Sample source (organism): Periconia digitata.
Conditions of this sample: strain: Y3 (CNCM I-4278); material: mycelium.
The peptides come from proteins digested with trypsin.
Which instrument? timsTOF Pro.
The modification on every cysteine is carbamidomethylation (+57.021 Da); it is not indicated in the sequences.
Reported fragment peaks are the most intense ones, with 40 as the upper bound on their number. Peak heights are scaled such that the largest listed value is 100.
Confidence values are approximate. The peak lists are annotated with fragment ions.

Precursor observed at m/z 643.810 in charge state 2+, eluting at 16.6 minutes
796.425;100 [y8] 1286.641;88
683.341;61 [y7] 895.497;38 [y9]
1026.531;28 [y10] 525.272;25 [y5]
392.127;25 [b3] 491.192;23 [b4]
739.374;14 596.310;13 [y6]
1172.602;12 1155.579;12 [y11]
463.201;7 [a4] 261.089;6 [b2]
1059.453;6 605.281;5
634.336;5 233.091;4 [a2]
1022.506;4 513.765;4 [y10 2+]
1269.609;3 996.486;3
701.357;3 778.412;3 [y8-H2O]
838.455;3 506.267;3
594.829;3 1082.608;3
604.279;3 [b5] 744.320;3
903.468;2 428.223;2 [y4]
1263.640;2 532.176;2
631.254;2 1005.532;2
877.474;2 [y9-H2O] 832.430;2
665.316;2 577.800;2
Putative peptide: MEMVISAPHSGK
Confidence: high
PTMs: none | Formula: C54H91N15O17S2 | Explained intensity: 67% | Bonds covered: 8 of 11 | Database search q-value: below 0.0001 | Protein: Pyruvate carboxylase (PDIGIT_LOCUS14674, A0A9W4UVI6) | Position in protein: 1164-1175 | Protein's organism: Periconia digitata | Precursor neutral mass: 1285.605 Da